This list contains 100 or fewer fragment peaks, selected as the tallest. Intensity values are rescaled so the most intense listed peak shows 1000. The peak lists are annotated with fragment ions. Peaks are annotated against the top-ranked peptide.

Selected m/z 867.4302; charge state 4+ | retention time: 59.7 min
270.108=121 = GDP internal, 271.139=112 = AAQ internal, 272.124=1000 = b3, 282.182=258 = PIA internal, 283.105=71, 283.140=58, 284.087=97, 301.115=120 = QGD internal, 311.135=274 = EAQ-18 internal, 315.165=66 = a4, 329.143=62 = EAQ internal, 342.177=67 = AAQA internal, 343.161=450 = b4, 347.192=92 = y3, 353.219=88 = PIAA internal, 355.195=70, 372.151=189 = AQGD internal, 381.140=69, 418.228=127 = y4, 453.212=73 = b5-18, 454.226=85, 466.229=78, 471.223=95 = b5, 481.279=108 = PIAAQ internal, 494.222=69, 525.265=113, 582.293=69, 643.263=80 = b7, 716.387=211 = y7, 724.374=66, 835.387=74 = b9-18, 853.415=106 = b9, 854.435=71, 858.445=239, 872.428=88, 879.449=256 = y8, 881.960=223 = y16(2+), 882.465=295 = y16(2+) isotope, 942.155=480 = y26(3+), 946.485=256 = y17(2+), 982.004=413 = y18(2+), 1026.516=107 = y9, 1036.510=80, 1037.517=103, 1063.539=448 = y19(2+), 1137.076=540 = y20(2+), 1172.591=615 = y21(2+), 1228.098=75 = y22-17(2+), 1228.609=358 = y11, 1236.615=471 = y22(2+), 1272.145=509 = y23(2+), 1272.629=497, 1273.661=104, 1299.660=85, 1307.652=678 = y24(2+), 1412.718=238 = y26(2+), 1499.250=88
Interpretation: AAEAQGDPIAAQAFYAEGARHITTFYGQLAAEK, near certain
Elemental formula: C155H232N42O49 | Monoisotopic mass: 3465.6953 Da | Mass error: -1.0 ppm | Backbone bonds with an ion: 19 of 32 | Source protein: Soluble lytic murein transglycosylase SdpA (sdpA, A0A0H3C7P1) | Residues: 386-418 | Species: Caulobacter vibrioides | Neutral mass: 3465.692 Da | Order not fixed by the main ion series: A1-E3, G6-D7, P8-I9, G18-I22, G27-L29, A31-K33

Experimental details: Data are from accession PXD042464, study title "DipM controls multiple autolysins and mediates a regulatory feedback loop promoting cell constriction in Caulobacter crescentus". The sample was obtained from Caulobacter vibrioides. Sample conditions: strain: NA1000 derivative; material: cells; extract: anti-FLAG co-immunoprecipitation after formaldehyde crosslinking. The protease here was trypsin. Run on Q Exactive Plus, fragmented with HCD.